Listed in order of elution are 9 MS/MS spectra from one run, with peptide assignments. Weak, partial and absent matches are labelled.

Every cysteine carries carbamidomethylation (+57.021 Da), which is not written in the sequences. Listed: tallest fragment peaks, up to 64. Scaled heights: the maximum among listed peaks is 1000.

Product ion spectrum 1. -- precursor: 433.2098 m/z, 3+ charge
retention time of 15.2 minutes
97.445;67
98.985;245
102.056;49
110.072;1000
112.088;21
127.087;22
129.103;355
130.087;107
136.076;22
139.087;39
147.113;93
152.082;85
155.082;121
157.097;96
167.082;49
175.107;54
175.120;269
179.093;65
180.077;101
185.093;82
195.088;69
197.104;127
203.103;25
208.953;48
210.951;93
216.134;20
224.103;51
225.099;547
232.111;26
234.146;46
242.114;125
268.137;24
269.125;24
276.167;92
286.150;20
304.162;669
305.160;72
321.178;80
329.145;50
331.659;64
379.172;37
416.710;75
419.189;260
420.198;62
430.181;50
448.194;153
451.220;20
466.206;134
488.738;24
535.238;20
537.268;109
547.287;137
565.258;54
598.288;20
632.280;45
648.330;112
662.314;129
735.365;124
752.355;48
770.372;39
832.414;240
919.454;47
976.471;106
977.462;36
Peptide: HSPGSPSTKN[Deamidated]ER
Probability: 99%
Formula: C52H84N18O21
Fragment matches:
97.445;67 <unknown>
98.985;245 <unknown>
102.056;49 <immonium E>
110.072;1000 <immonium H>
112.088;21 <immonium R-17>
127.087;22 <internal-PG-28>
129.103;355 <unknown>
130.087;107 <unknown>
136.076;22 <unknown>
139.087;39 <unknown>
147.113;93 <unknown>
152.082;85 <unknown>
155.082;121 <internal-PG>
157.097;96 <internal-SP-28>
167.082;49 <internal-SP-18>
175.107;54 <unknown>
175.120;269 <y1>
179.093;65 <unknown>
180.077;101 <unknown>
185.093;82 <internal-SP>
195.088;69 <unknown>
197.104;127 <a2>
203.103;25 <unknown>
208.953;48 <unknown>
210.951;93 <unknown>
216.134;20 <unknown>
224.103;51 <internal-SPG-18>
225.099;547 <b2>
232.111;26 <unknown>
234.146;46 <unknown>
242.114;125 <internal-SPG>
268.137;24 <unknown>
269.125;24 <unknown>
276.167;92 <unknown>
286.150;20 <y2-18>
304.162;669 <y2>
305.160;72 <unknown>
321.178;80 <unknown>
329.145;50 <internal-SPGS>
331.659;64 <unknown>
379.172;37 <b4>
416.710;75 <y7(2+)>
419.189;260 <y3>
420.198;62 <unknown>
430.181;50 <unknown>
448.194;153 <b5-18>
451.220;20 <y8-18(2+)>
466.206;134 <b5>
488.738;24 <y9(2+)>
535.238;20 <unknown>
537.268;109 <y10(2+)>
547.287;137 <y4>
565.258;54 <unknown>
598.288;20 <unknown>
632.280;45 <b7-18>
648.330;112 <y5>
662.314;129 <unknown>
735.365;124 <y6>
752.355;48 <unknown>
770.372;39 <unknown>
832.414;240 <y7>
919.454;47 <y8>
976.471;106 <y9>
977.462;36 <unknown>

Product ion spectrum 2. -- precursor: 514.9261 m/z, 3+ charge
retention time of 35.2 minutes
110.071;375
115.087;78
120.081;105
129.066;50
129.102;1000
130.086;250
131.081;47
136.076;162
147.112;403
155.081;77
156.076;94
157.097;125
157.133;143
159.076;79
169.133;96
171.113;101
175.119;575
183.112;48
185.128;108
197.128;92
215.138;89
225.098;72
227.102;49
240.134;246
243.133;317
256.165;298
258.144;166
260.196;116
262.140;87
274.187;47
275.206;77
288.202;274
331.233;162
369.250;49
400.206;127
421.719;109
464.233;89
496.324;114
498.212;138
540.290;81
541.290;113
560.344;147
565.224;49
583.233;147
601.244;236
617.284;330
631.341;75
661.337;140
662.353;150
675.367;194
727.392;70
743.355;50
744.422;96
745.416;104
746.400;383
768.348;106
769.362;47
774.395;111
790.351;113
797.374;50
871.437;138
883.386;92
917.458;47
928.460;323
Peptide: [Acetyl]-EKDDAPVADGVEKK
Probability: 30%
Competing matches: anything else (70%)
Fragment matches:
110.071;375 <unknown>
115.087;78 <unknown>
120.081;105 <unknown>
129.066;50 <unknown>
129.102;1000 <y1-18>
130.086;250 <y1-17>
131.081;47 <unknown>
136.076;162 <unknown>
147.112;403 <y1>
155.081;77 <unknown>
156.076;94 <unknown>
157.097;125 <unknown>
157.133;143 <unknown>
159.076;79 <unknown>
169.133;96 <unknown>
171.113;101 <unknown>
175.119;575 <unknown>
183.112;48 <unknown>
185.128;108 <unknown>
197.128;92 <unknown>
215.138;89 <unknown>
225.098;72 <unknown>
227.102;49 <unknown>
240.134;246 <unknown>
243.133;317 <unknown>
256.165;298 <unknown>
258.144;166 <unknown>
260.196;116 <unknown>
262.140;87 <unknown>
274.187;47 <unknown>
275.206;77 <y2>
288.202;274 <unknown>
331.233;162 <unknown>
369.250;49 <unknown>
400.206;127 <unknown>
421.719;109 <unknown>
464.233;89 <unknown>
496.324;114 <unknown>
498.212;138 <unknown>
540.290;81 <unknown>
541.290;113 <unknown>
560.344;147 <y5>
565.224;49 <unknown>
583.233;147 <b5-18>
601.244;236 <b5>
617.284;330 <unknown>
631.341;75 <unknown>
661.337;140 <unknown>
662.353;150 <unknown>
675.367;194 <y6>
727.392;70 <unknown>
743.355;50 <unknown>
744.422;96 <unknown>
745.416;104 <unknown>
746.400;383 <y7>
768.348;106 <unknown>
769.362;47 <unknown>
774.395;111 <unknown>
790.351;113 <unknown>
797.374;50 <b7>
871.437;138 <unknown>
883.386;92 <unknown>
917.458;47 <unknown>
928.460;323 <unknown>

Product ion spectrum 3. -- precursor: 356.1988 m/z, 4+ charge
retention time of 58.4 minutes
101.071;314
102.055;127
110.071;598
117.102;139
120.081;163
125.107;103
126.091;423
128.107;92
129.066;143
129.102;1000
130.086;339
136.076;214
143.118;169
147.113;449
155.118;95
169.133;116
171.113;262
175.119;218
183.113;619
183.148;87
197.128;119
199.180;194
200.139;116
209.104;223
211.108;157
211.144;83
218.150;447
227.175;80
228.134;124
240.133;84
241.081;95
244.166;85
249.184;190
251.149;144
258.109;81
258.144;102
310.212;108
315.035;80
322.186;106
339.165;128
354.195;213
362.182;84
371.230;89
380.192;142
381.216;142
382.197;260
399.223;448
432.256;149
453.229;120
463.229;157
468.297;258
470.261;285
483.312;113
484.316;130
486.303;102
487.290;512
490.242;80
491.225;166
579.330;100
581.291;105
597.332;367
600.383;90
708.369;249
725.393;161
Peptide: [Acetyl]-KLDAQVQELHAK
Probability: 90%
Formula: C62H104N18O20
Fragment matches:
101.071;314 <immonium Q>
102.055;127 <immonium E>
110.071;598 <immonium H>
117.102;139 <unknown>
120.081;163 <unknown>
125.107;103 <unknown>
126.091;423 <unknown>
128.107;92 <unknown>
129.066;143 <unknown>
129.102;1000 <y1-18>
130.086;339 <y1-17>
136.076;214 <unknown>
143.118;169 <a1>
147.113;449 <y1>
155.118;95 <unknown>
169.133;116 <unknown>
171.113;262 <b1>
175.119;218 <unknown>
183.113;619 <unknown>
183.148;87 <unknown>
197.128;119 <unknown>
199.180;194 <unknown>
200.139;116 <y2-18>
209.104;223 <unknown>
211.108;157 <unknown>
211.144;83 <unknown>
218.150;447 <y2>
227.175;80 <unknown>
228.134;124 <unknown>
240.133;84 <unknown>
241.081;95 <unknown>
244.166;85 <unknown>
249.184;190 <unknown>
251.149;144 <unknown>
258.109;81 <unknown>
258.144;102 <unknown>
310.212;108 <unknown>
315.035;80 <unknown>
322.186;106 <internal-LHA>
339.165;128 <unknown>
354.195;213 <y6-18(2+)>
362.182;84 <internal-ELH-18>
371.230;89 <a3>
380.192;142 <internal-ELH>
381.216;142 <b3-18>
382.197;260 <b3-17>
399.223;448 <b3>
432.256;149 <unknown>
453.229;120 <b4-17>
463.229;157 <unknown>
468.297;258 <y4>
470.261;285 <b4>
483.312;113 <unknown>
484.316;130 <unknown>
486.303;102 <unknown>
487.290;512 <unknown>
490.242;80 <unknown>
491.225;166 <unknown>
579.330;100 <y5-18>
581.291;105 <b5-17>
597.332;367 <y5>
600.383;90 <unknown>
708.369;249 <y6-17>
725.393;161 <y6>

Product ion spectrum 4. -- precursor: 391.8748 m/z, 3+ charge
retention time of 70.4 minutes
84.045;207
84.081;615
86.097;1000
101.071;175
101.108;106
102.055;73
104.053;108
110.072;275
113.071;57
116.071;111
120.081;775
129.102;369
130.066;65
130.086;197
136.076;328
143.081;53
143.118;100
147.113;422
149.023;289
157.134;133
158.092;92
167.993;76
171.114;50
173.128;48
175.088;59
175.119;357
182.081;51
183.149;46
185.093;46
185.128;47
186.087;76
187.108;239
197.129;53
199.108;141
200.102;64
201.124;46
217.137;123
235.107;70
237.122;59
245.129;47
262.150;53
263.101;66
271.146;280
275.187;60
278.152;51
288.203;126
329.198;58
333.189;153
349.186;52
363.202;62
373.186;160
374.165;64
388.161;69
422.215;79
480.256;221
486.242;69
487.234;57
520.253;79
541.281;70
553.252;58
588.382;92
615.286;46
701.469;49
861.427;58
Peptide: LAQFVEHW[Oxidation]K
Probability: 70%
Competing matches: anything else (30%)
Fragment matches:
84.045;207 <immonium E-18>
84.081;615 <immonium K-17>
86.097;1000 <immonium L/I>
101.071;175 <immonium Q>
101.108;106 <immonium K>
102.055;73 <immonium E>
104.053;108 <unknown>
110.072;275 <immonium H>
113.071;57 <unknown>
116.071;111 <unknown>
120.081;775 <immonium F>
129.102;369 <y1-18>
130.066;65 <unknown>
130.086;197 <y1-17>
136.076;328 <unknown>
143.081;53 <unknown>
143.118;100 <unknown>
147.113;422 <y1>
149.023;289 <unknown>
157.134;133 <a2>
158.092;92 <unknown>
167.993;76 <unknown>
171.114;50 <unknown>
173.128;48 <unknown>
175.088;59 <unknown>
175.119;357 <unknown>
182.081;51 <unknown>
183.149;46 <unknown>
185.093;46 <unknown>
185.128;47 <b2>
186.087;76 <unknown>
187.108;239 <unknown>
197.129;53 <unknown>
199.108;141 <unknown>
200.102;64 <unknown>
201.124;46 <unknown>
217.137;123 <unknown>
235.107;70 <unknown>
237.122;59 <unknown>
245.129;47 <unknown>
262.150;53 <unknown>
263.101;66 <unknown>
271.146;280 <unknown>
275.187;60 <unknown>
278.152;51 <unknown>
288.203;126 <unknown>
329.198;58 <unknown>
333.189;153 <unknown>
349.186;52 <y2>
363.202;62 <unknown>
373.186;160 <unknown>
374.165;64 <unknown>
388.161;69 <unknown>
422.215;79 <y6-18(2+)>
480.256;221 <unknown>
486.242;69 <y3>
487.234;57 <unknown>
520.253;79 <unknown>
541.281;70 <unknown>
553.252;58 <unknown>
588.382;92 <unknown>
615.286;46 <y4>
701.469;49 <unknown>
861.427;58 <y6>

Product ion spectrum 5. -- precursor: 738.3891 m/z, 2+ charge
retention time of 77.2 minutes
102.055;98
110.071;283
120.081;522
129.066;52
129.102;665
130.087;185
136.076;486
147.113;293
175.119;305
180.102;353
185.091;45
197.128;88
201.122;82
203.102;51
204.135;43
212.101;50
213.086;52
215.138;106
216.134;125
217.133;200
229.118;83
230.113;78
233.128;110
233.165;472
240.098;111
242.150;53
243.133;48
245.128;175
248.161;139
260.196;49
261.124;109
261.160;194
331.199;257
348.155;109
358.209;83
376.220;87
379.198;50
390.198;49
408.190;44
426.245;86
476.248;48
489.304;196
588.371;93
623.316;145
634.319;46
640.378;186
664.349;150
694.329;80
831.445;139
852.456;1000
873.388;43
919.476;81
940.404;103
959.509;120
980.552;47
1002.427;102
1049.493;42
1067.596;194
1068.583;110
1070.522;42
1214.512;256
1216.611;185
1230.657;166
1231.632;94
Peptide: FPYSKPDTLPGPR with an M+1 precursor
Probability: 99%
Formula: C69H103N17O19
Fragment matches:
102.055;98 <unknown>
110.071;283 <unknown>
120.081;522 <immonium F>
129.066;52 <unknown>
129.102;665 <unknown>
130.087;185 <unknown>
136.076;486 <immonium Y>
147.113;293 <unknown>
175.119;305 <y1>
180.102;353 <unknown>
185.091;45 <unknown>
197.128;88 <unknown>
201.122;82 <unknown>
203.102;51 <unknown>
204.135;43 <unknown>
212.101;50 <unknown>
213.086;52 <unknown>
215.138;106 <unknown>
216.134;125 <unknown>
217.133;200 <a2>
229.118;83 <unknown>
230.113;78 <unknown>
233.128;110 <unknown>
233.165;472 <unknown>
240.098;111 <unknown>
242.150;53 <unknown>
243.133;48 <unknown>
245.128;175 <b2>
248.161;139 <unknown>
260.196;49 <unknown>
261.124;109 <unknown>
261.160;194 <unknown>
331.199;257 <unknown>
348.155;109 <internal-PYS>
358.209;83 <unknown>
376.220;87 <unknown>
379.198;50 <internal-YSK>
390.198;49 <unknown>
408.190;44 <b3>
426.245;86 <y4>
476.248;48 <internal-PYSK>
489.304;196 <unknown>
588.371;93 <unknown>
623.316;145 <b5>
634.319;46 <unknown>
640.378;186 <y6>
664.349;150 <y12(2+)>
694.329;80 <unknown>
831.445;139 <unknown>
852.456;1000 <y8>
873.388;43 <unknown>
919.476;81 <unknown>
940.404;103 <unknown>
959.509;120 <unknown>
980.552;47 <y9>
1002.427;102 <unknown>
1049.493;42 <unknown>
1067.596;194 <y10>
1068.583;110 <unknown>
1070.522;42 <unknown>
1214.512;256 <unknown>
1216.611;185 <unknown>
1230.657;166 <y11>
1231.632;94 <unknown>

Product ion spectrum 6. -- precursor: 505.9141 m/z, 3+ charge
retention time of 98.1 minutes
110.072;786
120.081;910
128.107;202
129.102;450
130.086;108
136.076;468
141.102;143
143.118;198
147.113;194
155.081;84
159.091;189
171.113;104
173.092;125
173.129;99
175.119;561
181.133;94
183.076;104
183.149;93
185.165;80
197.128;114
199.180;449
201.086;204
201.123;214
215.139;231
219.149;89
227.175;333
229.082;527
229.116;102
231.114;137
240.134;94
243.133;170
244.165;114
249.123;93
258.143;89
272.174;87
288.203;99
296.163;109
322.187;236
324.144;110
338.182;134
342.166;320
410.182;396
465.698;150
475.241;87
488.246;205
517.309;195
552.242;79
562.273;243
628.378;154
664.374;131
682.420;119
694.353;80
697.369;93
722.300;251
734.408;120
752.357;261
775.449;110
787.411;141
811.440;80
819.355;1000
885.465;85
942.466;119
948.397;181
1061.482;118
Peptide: [Acetyl]-ADLLLEPCSHYR
Probability: 85%
Competing matches: anything else (15%)
Formula: C66H102N18O21S
Fragment matches:
110.072;786 <immonium H>
120.081;910 <unknown>
128.107;202 <unknown>
129.102;450 <unknown>
130.086;108 <unknown>
136.076;468 <immonium Y>
141.102;143 <unknown>
143.118;198 <unknown>
147.113;194 <unknown>
155.081;84 <unknown>
159.091;189 <unknown>
171.113;104 <unknown>
173.092;125 <unknown>
173.129;99 <unknown>
175.119;561 <y1>
181.133;94 <unknown>
183.076;104 <unknown>
183.149;93 <unknown>
185.165;80 <unknown>
197.128;114 <unknown>
199.180;449 <internal-LL-28>
201.086;204 <a2>
201.123;214 <internal-DL-28>
215.139;231 <internal-LE-28>
219.149;89 <unknown>
227.175;333 <internal-LL>
229.082;527 <b2>
229.116;102 <internal-DL>
231.114;137 <unknown>
240.134;94 <unknown>
243.133;170 <internal-LE>
244.165;114 <unknown>
249.123;93 <unknown>
258.143;89 <unknown>
272.174;87 <unknown>
288.203;99 <unknown>
296.163;109 <unknown>
322.187;236 <unknown>
324.144;110 <unknown>
338.182;134 <y2>
342.166;320 <b3>
410.182;396 <y6(2+)>
465.698;150 <y7-18(2+)>
475.241;87 <y3>
488.246;205 <unknown>
517.309;195 <unknown>
552.242;79 <unknown>
562.273;243 <y4>
628.378;154 <unknown>
664.374;131 <unknown>
682.420;119 <unknown>
694.353;80 <unknown>
697.369;93 <unknown>
722.300;251 <y5>
734.408;120 <unknown>
752.357;261 <unknown>
775.449;110 <unknown>
787.411;141 <unknown>
811.440;80 <unknown>
819.355;1000 <y6>
885.465;85 <unknown>
942.466;119 <unknown>
948.397;181 <y7>
1061.482;118 <y8>

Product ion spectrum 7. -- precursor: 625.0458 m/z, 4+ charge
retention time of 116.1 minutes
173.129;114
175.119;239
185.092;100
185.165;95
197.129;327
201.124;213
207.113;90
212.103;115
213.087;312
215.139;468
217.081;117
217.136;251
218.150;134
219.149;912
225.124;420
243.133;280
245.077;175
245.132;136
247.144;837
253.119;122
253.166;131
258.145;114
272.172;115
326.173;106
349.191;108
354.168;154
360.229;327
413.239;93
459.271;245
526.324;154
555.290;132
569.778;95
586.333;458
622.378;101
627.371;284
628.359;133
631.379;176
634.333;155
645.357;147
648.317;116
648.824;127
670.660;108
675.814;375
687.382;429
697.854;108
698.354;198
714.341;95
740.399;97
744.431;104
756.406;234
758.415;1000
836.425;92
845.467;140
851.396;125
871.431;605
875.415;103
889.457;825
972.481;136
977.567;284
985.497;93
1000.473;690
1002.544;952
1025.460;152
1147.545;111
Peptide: [Acetyl]-LRFPAEDEFPDLSSHNNHMAK
Probability: 40%
Competing matches: anything else (60%)
Fragment matches:
173.129;114 <unknown>
175.119;239 <unknown>
185.092;100 <unknown>
185.165;95 <unknown>
197.129;327 <unknown>
201.124;213 <y2-17>
207.113;90 <unknown>
212.103;115 <unknown>
213.087;312 <unknown>
215.139;468 <unknown>
217.081;117 <unknown>
217.136;251 <unknown>
218.150;134 <y2>
219.149;912 <unknown>
225.124;420 <unknown>
243.133;280 <unknown>
245.077;175 <unknown>
245.132;136 <unknown>
247.144;837 <unknown>
253.119;122 <unknown>
253.166;131 <unknown>
258.145;114 <unknown>
272.172;115 <unknown>
326.173;106 <internal-PDL>
349.191;108 <y3>
354.168;154 <unknown>
360.229;327 <unknown>
413.239;93 <unknown>
459.271;245 <b3>
526.324;154 <unknown>
555.290;132 <unknown>
569.778;95 <y10(2+)>
586.333;458 <unknown>
622.378;101 <unknown>
627.371;284 <b5>
628.359;133 <unknown>
631.379;176 <unknown>
634.333;155 <unknown>
645.357;147 <unknown>
648.317;116 <unknown>
648.824;127 <unknown>
670.660;108 <unknown>
675.814;375 <y12(2+)>
687.382;429 <unknown>
697.854;108 <unknown>
698.354;198 <unknown>
714.341;95 <y6>
740.399;97 <unknown>
744.431;104 <unknown>
756.406;234 <b6>
758.415;1000 <unknown>
836.425;92 <unknown>
845.467;140 <unknown>
851.396;125 <y7>
871.431;605 <b7>
875.415;103 <unknown>
889.457;825 <unknown>
972.481;136 <a8>
977.567;284 <unknown>
985.497;93 <unknown>
1000.473;690 <b8>
1002.544;952 <unknown>
1025.460;152 <y9>
1147.545;111 <b9>

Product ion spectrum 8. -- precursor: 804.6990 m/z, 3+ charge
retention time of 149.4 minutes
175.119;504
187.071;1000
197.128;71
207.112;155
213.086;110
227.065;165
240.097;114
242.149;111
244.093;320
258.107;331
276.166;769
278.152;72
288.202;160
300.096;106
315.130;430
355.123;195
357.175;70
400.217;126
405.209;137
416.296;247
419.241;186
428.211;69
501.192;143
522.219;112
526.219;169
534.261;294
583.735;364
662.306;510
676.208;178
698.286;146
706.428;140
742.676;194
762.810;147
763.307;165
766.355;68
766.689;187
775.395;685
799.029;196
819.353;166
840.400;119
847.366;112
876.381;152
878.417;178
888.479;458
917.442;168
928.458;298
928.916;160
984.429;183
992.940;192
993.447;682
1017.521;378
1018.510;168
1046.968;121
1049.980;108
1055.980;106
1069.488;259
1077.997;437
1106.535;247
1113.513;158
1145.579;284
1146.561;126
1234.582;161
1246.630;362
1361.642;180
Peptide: DAAGLESQLQDTQELLQEETR plus a calcium ion in place of two protons (+37.947 Da), site not determined
Probability: 90%
Fragment matches:
175.119;504 <y1>
187.071;1000 <b2>
197.128;71 <unknown>
207.112;155 <unknown>
213.086;110 <unknown>
227.065;165 <unknown>
240.097;114 <b3-18>
242.149;111 <internal-QL>
244.093;320 <internal-QD>
258.107;331 <b3>
276.166;769 <y2>
278.152;72 <unknown>
288.202;160 <unknown>
300.096;106 <unknown>
315.130;430 <b4>
355.123;195 <unknown>
357.175;70 <internal-LQD>
400.217;126 <a5>
405.209;137 <y3>
416.296;247 <unknown>
419.241;186 <unknown>
428.211;69 <b5>
501.192;143 <unknown>
522.219;112 <unknown>
526.219;169 <unknown>
534.261;294 <unknown>
583.735;364 <unknown>
662.306;510 <y5>
676.208;178 <unknown>
698.286;146 <unknown>
706.428;140 <unknown>
742.676;194 <y19(3+)>
762.810;147 <unknown>
763.307;165 <unknown>
766.355;68 <y20(3+)>
766.689;187 <unknown>
775.395;685 <y6>
799.029;196 <prec-17(3+)>
819.353;166 <unknown>
840.400;119 <unknown>
847.366;112 <unknown>
876.381;152 <unknown>
878.417;178 <unknown>
888.479;458 <y7>
917.442;168 <unknown>
928.458;298 <unknown>
928.916;160 <unknown>
984.429;183 <y16-17(2+)>
992.940;192 <y16(2+)>
993.447;682 <unknown>
1017.521;378 <y8>
1018.510;168 <unknown>
1046.968;121 <unknown>
1049.980;108 <unknown>
1055.980;106 <unknown>
1069.488;259 <y18-17(2+)>
1077.997;437 <y18(2+)>
1106.535;247 <unknown>
1113.513;158 <y19(2+)>
1145.579;284 <y9>
1146.561;126 <unknown>
1234.582;161 <unknown>
1246.630;362 <y10>
1361.642;180 <y11>

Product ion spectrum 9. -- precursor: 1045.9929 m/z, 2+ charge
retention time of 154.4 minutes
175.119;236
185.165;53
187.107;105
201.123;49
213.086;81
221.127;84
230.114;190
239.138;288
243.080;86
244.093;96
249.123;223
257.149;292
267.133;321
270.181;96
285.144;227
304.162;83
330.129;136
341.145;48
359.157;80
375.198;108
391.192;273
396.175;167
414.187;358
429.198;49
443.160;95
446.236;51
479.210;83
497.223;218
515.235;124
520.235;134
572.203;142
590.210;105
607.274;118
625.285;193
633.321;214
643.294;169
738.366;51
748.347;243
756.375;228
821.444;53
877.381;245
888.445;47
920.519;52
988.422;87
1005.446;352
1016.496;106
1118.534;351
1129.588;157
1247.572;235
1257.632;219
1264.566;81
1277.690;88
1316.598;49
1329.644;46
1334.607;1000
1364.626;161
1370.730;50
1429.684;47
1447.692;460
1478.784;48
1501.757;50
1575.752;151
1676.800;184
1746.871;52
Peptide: [Carbamyl]-ELETQISELQEDLESER
Probability: 80%
Competing matches: anything else (20%)
Fragment matches:
175.119;236 <y1>
185.165;53 <unknown>
187.107;105 <unknown>
201.123;49 <internal-IS>
213.086;81 <unknown>
221.127;84 <unknown>
230.114;190 <internal-TQ>
239.138;288 <unknown>
243.080;86 <unknown>
244.093;96 <unknown>
249.123;223 <unknown>
257.149;292 <unknown>
267.133;321 <unknown>
270.181;96 <unknown>
285.144;227 <unknown>
304.162;83 <y2>
330.129;136 <unknown>
341.145;48 <internal-ETQ-18>
359.157;80 <internal-ETQ>
375.198;108 <unknown>
391.192;273 <y3>
396.175;167 <unknown>
414.187;358 <unknown>
429.198;49 <unknown>
443.160;95 <unknown>
446.236;51 <unknown>
479.210;83 <unknown>
497.223;218 <unknown>
515.235;124 <unknown>
520.235;134 <y4>
572.203;142 <unknown>
590.210;105 <unknown>
607.274;118 <unknown>
625.285;193 <unknown>
633.321;214 <y5>
643.294;169 <unknown>
738.366;51 <unknown>
748.347;243 <y6>
756.375;228 <unknown>
821.444;53 <unknown>
877.381;245 <y7>
888.445;47 <unknown>
920.519;52 <unknown>
988.422;87 <y8-17>
1005.446;352 <y8>
1016.496;106 <unknown>
1118.534;351 <y9>
1129.588;157 <unknown>
1247.572;235 <y10>
1257.632;219 <unknown>
1264.566;81 <unknown>
1277.690;88 <unknown>
1316.598;49 <y11-18>
1329.644;46 <unknown>
1334.607;1000 <y11>
1364.626;161 <unknown>
1370.730;50 <unknown>
1429.684;47 <y12-18>
1447.692;460 <y12>
1478.784;48 <unknown>
1501.757;50 <unknown>
1575.752;151 <y13>
1676.800;184 <y14>
1746.871;52 <unknown>

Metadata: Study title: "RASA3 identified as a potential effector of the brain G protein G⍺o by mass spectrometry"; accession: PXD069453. The sample analysed here came from Mus musculus. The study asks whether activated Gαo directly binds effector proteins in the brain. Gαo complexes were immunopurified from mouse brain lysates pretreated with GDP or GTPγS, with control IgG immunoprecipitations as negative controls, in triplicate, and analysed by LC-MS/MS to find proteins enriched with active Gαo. Conditions of this sample: material: whole brain lysate immunoprecipitate; treatment: anti-Gαo IP, GTPγS; dose: 100 µM nucleotide; extract: gel plug in-gel tryptic digest. Digestion protease: trypsin. How were the spectra acquired? On Q Exactive Plus, using HCD.